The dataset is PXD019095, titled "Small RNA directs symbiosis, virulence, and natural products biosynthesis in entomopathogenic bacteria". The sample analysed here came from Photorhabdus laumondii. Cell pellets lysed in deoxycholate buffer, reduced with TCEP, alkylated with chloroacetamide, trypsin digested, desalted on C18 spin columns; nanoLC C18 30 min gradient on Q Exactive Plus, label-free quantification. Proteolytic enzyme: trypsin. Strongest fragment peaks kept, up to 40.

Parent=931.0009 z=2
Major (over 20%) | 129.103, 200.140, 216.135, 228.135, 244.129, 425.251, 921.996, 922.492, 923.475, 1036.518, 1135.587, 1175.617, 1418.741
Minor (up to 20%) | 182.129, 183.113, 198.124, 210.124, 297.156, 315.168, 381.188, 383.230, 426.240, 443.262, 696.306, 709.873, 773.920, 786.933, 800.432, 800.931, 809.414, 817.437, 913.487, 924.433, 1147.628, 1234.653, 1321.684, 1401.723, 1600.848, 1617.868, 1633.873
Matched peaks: y2+ 244.129, y3+ 381.188, y6+ 696.306, y9+ 1036.518, y10+ 1135.587, y11+ 1234.653, y12+ 1321.684, y13+ 1418.741, y13++ 709.873, y14++ 773.920, y15+ 1633.873, y15++ 817.437, b2+ 228.135, b3+ 315.168, b4+ 443.262, b15+ 1617.868, y13-NH3+ 1401.723, b2-H2O+ 210.124, b3-H2O+ 297.156, b4-H2O+ 425.251, b4-NH3+ 426.240, b15-NH3+ 1600.848, b15-H2O++ 800.432, b15-NH3++ 800.931, a2+ 200.140, p-H2O++ 921.996, p-NH3++ 922.492, internal-SK-H2O 198.124, internal-SK 216.135, internal-PSVV 383.230
Matches:
* QVSKPSVVININNSHPQ: 99%
Modifications: none; Elemental formula: C80H133N25O26; Monoisotopic mass: 1859.9854 Da; Precursor error: +1.0 ppm; Share of listed intensity explained: 80%; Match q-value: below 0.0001; Protein match: NADH-quinone oxidoreductase subunit A (nuoA, Q7N2I7); Location: 133-149; Organism: Photorhabdus laumondii; Precursor neutral mass: 1859.987 Da